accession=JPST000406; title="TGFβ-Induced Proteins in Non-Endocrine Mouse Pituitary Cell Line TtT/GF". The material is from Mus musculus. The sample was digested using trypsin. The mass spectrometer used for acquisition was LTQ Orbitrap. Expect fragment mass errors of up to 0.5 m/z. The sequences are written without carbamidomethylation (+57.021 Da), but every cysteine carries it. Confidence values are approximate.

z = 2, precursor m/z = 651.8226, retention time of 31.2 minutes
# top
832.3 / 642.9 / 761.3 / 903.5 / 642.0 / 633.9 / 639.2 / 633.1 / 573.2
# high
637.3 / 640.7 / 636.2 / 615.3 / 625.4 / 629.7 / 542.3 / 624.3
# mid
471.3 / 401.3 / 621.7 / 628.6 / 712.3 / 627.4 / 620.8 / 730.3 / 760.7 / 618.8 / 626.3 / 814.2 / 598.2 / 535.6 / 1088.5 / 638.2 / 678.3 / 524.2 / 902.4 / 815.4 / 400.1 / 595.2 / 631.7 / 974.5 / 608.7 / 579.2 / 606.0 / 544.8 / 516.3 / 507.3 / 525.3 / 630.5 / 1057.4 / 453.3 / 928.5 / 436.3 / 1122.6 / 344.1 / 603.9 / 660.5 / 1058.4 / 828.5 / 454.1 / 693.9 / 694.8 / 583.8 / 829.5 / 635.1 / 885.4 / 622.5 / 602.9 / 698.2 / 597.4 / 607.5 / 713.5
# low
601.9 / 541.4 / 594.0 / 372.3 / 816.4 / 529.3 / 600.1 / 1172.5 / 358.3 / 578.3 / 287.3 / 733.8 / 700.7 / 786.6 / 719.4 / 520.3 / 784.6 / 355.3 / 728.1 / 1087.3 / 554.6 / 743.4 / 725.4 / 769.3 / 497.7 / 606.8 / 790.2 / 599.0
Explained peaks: 344.1 -> y2, 401.3 -> y3, 516.3 -> y4, 573.2 -> y5, 761.3 -> y7, 832.3 -> y8, 903.5 -> y9, 974.5 -> y10, 1088.5 -> y11, 544.8 -> y11^2, 595.2 -> y12^2, 400.1 -> b4, 471.3 -> b5, 542.3 -> b6, 730.3 -> b8, 902.4 -> b10, 1122.6 -> b12, 743.4 -> y7-18, 1172.5 -> y12-17, 453.3 -> b5-18, 524.2 -> b6-18, 625.4 -> b7-18, 712.3 -> b8-18, 615.3 -> a7, 642.9 -> prec-18^2
Plausible peptides: {"LTNAAATSGDGYR[+6.0201]": "confident"}
Modifications: a heavy SILAC label on R13
Precursor error: -0.1 ppm
Share of listed intensity explained: 43%
Taxon: Mus musculus
Observed mass: 1301.631 Da
Residues whose order the peaks leave open: T7-S8